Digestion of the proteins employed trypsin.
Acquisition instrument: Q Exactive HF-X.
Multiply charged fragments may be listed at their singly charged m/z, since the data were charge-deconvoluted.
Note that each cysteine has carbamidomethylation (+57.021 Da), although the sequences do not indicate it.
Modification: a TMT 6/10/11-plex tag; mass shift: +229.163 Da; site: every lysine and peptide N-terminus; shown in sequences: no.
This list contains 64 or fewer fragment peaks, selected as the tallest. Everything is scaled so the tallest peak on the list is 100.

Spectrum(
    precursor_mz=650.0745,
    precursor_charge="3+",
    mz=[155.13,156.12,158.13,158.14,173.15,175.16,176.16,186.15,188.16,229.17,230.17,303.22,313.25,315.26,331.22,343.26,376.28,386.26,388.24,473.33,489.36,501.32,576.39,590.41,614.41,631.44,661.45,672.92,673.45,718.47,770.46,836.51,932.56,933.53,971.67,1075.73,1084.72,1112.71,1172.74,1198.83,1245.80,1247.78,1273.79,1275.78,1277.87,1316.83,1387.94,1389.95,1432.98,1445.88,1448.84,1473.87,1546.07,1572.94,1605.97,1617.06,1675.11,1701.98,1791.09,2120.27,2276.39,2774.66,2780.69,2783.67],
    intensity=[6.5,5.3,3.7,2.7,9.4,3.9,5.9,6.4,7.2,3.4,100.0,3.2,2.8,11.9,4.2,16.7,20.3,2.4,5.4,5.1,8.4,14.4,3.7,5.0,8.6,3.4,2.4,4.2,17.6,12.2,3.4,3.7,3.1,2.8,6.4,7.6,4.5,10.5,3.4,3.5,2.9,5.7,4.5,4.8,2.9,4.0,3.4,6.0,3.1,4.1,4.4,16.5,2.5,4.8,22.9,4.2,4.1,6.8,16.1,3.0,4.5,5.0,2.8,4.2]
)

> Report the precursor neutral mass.
The calculation (m/z − 1.00728) × 3 returns 1947.202 Da.

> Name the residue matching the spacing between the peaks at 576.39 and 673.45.
The observed gap, 97.06, agrees with the residue mass of proline (P), 97.05.

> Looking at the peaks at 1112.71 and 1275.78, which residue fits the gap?
Delta = 163.07; match: tyrosine (Y) (residue mass 163.06).

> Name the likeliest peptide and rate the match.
{"LPVKSEYPSIK": 0.99}

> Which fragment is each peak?
376.28 y1, 489.36 y2, 576.39 y3, 673.45 y4, 836.51 y5, 1605.97 y10, 343.26 b1, 1112.71 b6, 1275.78 b7, 1572.94 b10, 315.26 a1, 1084.72 a6, 1247.78 a7, 770.46 int. PVKSE, 933.53 int. PVKSEY, 230.17 intact tag

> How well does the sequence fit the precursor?
The m/z calculates to 650.0744, so the error is +0.2 ppm.